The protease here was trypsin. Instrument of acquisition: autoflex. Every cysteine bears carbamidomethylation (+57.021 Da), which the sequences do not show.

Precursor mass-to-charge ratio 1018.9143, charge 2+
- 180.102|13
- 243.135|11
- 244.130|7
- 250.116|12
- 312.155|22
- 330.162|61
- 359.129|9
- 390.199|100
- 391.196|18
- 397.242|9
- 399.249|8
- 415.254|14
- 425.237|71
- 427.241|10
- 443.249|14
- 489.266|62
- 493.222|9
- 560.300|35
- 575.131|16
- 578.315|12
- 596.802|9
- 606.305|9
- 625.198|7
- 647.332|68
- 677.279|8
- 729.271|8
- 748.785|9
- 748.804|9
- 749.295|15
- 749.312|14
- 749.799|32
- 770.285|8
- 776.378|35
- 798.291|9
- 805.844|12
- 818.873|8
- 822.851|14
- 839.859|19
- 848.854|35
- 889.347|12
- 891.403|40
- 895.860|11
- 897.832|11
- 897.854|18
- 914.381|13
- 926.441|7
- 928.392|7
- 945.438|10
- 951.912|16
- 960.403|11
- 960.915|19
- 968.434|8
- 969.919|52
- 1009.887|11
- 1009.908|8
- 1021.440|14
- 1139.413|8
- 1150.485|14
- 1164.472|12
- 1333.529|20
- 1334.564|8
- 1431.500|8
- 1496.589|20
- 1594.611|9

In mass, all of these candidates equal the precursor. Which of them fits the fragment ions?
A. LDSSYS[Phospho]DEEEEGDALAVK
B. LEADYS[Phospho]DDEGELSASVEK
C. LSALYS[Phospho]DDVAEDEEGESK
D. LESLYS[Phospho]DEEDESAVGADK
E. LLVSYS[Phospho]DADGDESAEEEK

D - LESLYS[Phospho]DEEDESAVGADK.

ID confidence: confident, 99%
Fragment ions: 390.20 is y4; 489.27 is y5 +V; 560.30 is y6 +A; 647.33 is y7 +S; 776.38 is y8 +E; 891.40 is y9 +D; 1431.50 is y13; 1594.61 is y14 +Y; 897.85 is y16^2 +SL; 243.14 is b2 +LE; 330.16 is b3 +S; 443.25 is b4 +L; 606.31 is b5 +Y; 244.13 is y2-18; 1333.53 is y13-98; 1496.59 is y14-98; 748.80 is y14-98^2; 848.85 is y16-98^2; 889.35 is y16-17^2; 312.16 is b3-18; 425.24 is b4-18; 415.25 is a4; 578.32 is a5; 969.92 is precursor-98^2; 1009.91 is precursor-18^2